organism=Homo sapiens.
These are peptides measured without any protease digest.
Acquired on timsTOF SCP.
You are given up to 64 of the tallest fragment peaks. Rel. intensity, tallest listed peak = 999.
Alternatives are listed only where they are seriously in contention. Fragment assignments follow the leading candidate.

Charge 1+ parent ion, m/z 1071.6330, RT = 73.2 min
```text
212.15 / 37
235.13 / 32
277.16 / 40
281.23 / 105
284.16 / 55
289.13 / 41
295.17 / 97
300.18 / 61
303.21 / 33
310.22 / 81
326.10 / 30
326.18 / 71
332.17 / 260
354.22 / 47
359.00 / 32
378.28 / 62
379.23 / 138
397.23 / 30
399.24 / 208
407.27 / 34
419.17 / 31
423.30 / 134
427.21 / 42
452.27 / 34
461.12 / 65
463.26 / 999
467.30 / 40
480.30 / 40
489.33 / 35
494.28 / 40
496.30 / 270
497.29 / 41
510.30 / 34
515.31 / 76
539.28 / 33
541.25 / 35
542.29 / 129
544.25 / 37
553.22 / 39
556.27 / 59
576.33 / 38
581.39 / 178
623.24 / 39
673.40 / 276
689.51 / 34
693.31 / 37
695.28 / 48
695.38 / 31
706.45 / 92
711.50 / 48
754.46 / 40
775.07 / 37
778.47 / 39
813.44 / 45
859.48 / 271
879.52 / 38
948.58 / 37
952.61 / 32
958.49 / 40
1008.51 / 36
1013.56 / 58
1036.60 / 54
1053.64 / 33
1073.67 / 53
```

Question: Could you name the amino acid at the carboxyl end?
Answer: Leucine or isoleucine (L/I).

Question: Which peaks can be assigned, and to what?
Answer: 295.17 is y2, 463.26 is y4, 576.33 is y5, 673.40 is y6, 859.48 is y7, 399.24 is b3, 496.30 is b4, 706.45 is b6, 277.16 is y2-H2O, 1053.64 is precursor-H2O, 300.18 is internal LW, 332.17 is internal PAY, 379.23 is internal PLPA, 397.23 is internal LWP, 494.28 is internal WPLP, 497.29 is b4 M+1

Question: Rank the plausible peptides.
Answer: VLWPLPAYL
Conf.: near certain, 99%